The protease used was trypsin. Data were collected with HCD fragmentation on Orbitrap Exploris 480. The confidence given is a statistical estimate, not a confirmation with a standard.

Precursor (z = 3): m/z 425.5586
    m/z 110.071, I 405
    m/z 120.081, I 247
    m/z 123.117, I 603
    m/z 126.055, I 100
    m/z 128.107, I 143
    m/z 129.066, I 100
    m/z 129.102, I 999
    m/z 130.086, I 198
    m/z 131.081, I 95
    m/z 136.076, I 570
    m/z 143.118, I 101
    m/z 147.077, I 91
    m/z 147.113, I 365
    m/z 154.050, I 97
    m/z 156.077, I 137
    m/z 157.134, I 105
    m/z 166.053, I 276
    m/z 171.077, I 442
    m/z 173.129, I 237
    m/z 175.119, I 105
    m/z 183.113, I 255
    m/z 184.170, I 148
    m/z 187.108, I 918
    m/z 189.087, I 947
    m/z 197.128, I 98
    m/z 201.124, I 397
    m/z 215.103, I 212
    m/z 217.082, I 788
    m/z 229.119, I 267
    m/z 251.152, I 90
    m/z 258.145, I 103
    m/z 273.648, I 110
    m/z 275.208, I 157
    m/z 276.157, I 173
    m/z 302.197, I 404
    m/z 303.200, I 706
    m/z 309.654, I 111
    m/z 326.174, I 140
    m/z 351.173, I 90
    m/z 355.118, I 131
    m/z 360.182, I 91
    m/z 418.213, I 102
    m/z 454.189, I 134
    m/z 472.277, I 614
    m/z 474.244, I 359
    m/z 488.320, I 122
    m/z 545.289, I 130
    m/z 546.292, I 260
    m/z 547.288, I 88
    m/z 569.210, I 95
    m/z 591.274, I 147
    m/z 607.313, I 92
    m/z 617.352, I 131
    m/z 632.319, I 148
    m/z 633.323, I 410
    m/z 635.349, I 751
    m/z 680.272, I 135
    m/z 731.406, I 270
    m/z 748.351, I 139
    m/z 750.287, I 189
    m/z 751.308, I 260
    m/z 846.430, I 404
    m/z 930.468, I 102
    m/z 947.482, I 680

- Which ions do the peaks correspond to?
  * 147.113 = y1 +K
* 275.208 = y2 +K
* 488.320 = y4 +NV
* 731.406 = y6 +NE
* 846.430 = y7 +D
* 947.482 = y8 +T
* 474.244 = y8++
* 229.119 = b2 +LD
* 129.102 = y1-H2O
* 130.086 = y1-NH3
* 201.124 = a2

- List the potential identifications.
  {"LDVTDNENVKK": "99%"}

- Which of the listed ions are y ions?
  y1, y2, y4, y6, y7 and y8.

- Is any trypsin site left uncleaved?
  After K10; 1 in total.

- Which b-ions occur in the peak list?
  b2.

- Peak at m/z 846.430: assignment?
  You are looking at y7 at m/z 846.430, which corresponds to the last 7 residues (DNENVKK), charge 1+.